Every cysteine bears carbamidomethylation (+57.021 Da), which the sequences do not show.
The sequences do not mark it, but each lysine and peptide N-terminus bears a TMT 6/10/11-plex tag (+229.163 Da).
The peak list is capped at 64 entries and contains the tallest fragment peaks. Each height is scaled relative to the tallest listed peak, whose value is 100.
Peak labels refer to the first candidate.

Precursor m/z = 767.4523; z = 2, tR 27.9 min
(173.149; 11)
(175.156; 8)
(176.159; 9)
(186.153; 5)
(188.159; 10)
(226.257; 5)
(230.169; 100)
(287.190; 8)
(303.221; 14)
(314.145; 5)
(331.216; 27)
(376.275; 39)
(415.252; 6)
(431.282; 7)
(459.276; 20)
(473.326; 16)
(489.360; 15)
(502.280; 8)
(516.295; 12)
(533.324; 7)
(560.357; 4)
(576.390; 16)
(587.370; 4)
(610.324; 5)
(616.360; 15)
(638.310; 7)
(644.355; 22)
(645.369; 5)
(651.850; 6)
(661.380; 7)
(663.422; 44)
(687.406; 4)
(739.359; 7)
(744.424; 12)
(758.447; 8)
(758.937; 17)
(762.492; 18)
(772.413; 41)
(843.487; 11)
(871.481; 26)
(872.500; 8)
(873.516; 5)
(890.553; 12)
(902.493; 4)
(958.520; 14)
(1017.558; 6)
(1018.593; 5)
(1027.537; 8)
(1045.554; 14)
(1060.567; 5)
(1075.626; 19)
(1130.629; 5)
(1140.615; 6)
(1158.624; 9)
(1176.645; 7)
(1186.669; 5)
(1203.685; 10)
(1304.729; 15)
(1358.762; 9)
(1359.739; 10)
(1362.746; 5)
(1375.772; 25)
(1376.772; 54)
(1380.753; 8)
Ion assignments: 230.169 [intact tag], 303.221 [a1], 314.145 [QGQ internal], 331.216 [b1], 376.275 [y1], 431.282 [a2], 459.276 [b2], 489.360 [y2], 516.295 [b3], 576.390 [y3], 616.360 [a4], 644.355 [b4], 663.422 [y4], 758.447 [p-18(2+)], 758.937 [p-17(2+)], 762.492 [y5], 772.413 [b5], 843.487 [a6], 871.481 [b6], 873.516 [y6-17], 890.553 [y6], 958.520 [b7], 1027.537 [b8-18], 1045.554 [b8], 1075.626 [y8], 1130.629 [a9], 1140.615 [b9-18], 1158.624 [b9], 1186.669 [y9-17], 1203.685 [y9]
Rank 1: TQGQQVSSLK
Probability correct: 99%
Competing matches: none
Chemical formula: C60[13C]8H118N16[15N]2O21
Monoisotopic mass: 1532.8928 Da
Mass error: -1.8 ppm
Matched intensity: 64%
Cleavages seen: 9 of 9
Protein: Enhancer of mRNA-decapping protein 3 (EDC3, Q96F86)
Organism: Homo sapiens
Precursor neutral mass: 1532.890 Da

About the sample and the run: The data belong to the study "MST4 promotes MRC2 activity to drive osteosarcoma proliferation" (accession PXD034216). Material from Homo sapiens was analysed. The sample: strain: SaOS-2; material: osteosarcoma cells; tmt mix: MST4 overexpression and empty vector control, three replicates each. Digestion protease: trypsin. MS2 spectra: HCD, acquired on Orbitrap Fusion.